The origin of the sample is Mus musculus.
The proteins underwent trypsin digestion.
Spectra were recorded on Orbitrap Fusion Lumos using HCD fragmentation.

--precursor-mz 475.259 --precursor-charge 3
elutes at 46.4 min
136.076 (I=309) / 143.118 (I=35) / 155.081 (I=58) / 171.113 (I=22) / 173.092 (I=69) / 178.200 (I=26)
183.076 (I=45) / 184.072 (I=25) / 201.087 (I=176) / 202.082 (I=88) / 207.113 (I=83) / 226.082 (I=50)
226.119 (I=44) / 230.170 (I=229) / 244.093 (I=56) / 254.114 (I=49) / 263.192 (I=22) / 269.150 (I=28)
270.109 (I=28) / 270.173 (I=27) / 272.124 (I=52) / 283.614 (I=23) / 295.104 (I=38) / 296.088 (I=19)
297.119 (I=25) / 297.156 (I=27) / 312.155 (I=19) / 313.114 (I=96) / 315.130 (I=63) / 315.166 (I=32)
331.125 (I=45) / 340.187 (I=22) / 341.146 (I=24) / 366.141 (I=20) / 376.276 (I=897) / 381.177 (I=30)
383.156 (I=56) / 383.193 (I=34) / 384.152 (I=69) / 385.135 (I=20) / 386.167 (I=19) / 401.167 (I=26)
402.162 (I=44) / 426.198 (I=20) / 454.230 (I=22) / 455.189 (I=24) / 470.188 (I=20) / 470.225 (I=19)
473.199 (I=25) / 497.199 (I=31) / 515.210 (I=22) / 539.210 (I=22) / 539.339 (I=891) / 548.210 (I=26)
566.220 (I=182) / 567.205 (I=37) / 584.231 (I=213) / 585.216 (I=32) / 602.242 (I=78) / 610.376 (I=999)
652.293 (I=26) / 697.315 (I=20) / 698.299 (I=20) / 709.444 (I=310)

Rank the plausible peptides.
EAAENSLVAYK[TMT6plex]
How sure: near certain, 99%

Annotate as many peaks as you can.
136.076 = Imm-Y; 143.118 = int VA-CO; 171.113 = int VA; 173.092 = a2; 183.076 = b2-H2O; 184.072 = int NS-H2O; 201.087 = b2; 202.082 = int NS; 226.082 = int EN-H2O; 230.170 = intact tag; 244.093 = int EN; 254.114 = b3-H2O; 270.173 = y2++; 272.124 = b3; 297.119 = int AEN-H2O; 297.156 = int NSL-H2O; 313.114 = int ENS-H2O; 315.130 = int AEN; 315.166 = int NSL; 331.125 = int ENS; 376.276 = y1; 383.156 = b4-H2O; 386.167 = int AAEN; 401.167 = b4; 402.162 = int AENS; 497.199 = b5-H2O; 515.210 = b5; 539.339 = y2; 584.231 = b6-H2O; 585.216 = b6-NH3; 602.242 = b6; 610.376 = y3; 697.315 = b7-H2O; 698.299 = b7-NH3; 709.444 = y4

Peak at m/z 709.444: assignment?
At m/z 709.444: y4, corresponding to the last 4 residues (VAYK), charge 1+.

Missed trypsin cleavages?
No missed sites.